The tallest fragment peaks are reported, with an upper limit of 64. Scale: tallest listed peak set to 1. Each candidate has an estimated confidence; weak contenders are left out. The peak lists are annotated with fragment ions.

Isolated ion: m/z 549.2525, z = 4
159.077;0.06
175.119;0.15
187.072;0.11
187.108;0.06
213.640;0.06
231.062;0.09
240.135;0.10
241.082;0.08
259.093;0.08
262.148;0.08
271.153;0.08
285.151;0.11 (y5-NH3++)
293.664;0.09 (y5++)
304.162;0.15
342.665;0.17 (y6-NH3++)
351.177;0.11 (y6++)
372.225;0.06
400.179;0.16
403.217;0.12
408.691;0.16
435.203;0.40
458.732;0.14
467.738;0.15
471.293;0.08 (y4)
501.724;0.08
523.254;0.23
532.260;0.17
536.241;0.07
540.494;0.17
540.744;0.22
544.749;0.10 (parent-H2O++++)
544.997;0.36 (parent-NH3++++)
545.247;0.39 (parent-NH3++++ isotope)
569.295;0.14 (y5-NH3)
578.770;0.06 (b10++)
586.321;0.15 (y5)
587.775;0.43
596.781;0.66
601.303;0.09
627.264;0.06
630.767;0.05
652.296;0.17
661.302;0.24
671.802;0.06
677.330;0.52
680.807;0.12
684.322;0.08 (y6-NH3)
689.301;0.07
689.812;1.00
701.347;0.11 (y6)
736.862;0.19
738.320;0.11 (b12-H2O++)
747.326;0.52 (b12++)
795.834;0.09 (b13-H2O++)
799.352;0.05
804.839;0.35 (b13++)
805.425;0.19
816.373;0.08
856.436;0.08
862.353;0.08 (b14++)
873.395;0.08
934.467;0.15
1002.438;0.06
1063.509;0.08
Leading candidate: AAFFAERFESWEDDQVPK with a sodium ion in place of a proton (+21.982 Da) (unlocalised)
How sure: doubtful, 35%
Competing matches: none found

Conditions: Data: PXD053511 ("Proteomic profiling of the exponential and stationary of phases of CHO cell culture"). The sample under study is from Cricetulus griseus. Experimental condition: strain: CHO-K1GS (non-antibody producing); material: cell pellet; medium: CD FortiCHO with 4 mM L-glutamine; treatment: cycloheximide before harvest; dose: 100 µg/ml for 5 min; time: 96 h (exponential phase). The digestion used trypsin. Instrument used: Orbitrap Eclipse. Fragmentation used: HCD.